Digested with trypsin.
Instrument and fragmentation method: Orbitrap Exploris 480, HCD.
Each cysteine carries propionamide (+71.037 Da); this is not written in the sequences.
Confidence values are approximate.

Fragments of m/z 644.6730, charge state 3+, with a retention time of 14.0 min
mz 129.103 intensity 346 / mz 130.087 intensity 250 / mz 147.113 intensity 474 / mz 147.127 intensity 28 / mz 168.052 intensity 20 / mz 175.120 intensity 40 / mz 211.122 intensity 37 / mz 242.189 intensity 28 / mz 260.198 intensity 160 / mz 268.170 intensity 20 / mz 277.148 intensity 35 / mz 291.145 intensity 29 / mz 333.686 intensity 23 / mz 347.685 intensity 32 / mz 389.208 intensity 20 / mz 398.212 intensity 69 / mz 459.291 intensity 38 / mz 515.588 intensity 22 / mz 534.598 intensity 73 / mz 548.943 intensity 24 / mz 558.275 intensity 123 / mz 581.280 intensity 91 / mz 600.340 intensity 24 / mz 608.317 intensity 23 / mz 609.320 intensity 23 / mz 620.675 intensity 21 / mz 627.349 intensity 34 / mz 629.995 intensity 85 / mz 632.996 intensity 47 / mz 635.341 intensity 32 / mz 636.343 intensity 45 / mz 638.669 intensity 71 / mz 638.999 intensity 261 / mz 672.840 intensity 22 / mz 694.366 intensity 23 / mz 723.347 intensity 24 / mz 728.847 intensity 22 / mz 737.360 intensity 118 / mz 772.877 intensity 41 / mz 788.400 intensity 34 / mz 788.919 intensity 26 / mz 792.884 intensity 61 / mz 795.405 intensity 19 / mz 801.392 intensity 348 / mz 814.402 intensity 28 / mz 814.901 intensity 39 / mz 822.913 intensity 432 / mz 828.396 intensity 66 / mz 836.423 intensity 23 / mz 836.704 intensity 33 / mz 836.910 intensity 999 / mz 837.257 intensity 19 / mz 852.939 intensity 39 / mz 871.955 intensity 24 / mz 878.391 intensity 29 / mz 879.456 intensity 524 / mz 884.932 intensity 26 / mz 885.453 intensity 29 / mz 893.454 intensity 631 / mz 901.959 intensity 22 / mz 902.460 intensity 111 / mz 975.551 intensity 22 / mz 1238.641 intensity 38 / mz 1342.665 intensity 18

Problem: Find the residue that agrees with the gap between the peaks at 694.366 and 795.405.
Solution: A gap of 101.039 fits threonine (T), residue mass 101.048.

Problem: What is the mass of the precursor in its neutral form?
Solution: It is 1930.997 Da, since (m/z − 1.00728) × 3 gives that value.

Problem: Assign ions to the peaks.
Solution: y1 +K (147.113), y2 +L (260.198), y5 +AGA (459.291), y11 (1238.641), y14^2+ +SHL (788.400), y15^2+ +E (852.939), b5 (581.280), b5^2+ (291.145), b6 +L (694.366), b6^2+ (347.685), b7 +T (795.405), b7^2+ (398.212), b10^2+ +YTR (608.317), b11^2+ +E (672.840), b12^2+ +E (737.360), b13^2+ +A (772.877), b14^2+ +G (801.392), b15^2+ +A (836.910), b16^2+ +L (893.454), y1-H2O (129.103), y1-NH3 (130.087), y2-H2O (242.189), b2-NH3 (211.122), b7-H2O^2+ (389.208), b12-NH3^2+ (728.847), b14-NH3^2+ (792.884), b15-NH3^2+ (828.396), b16-NH3^2+ (884.932), prec-H2O^3+ (638.669), prec-NH3^3+ (638.999)

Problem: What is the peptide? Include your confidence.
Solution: ARESHLTYTREEAGALK
ID confidence: 99%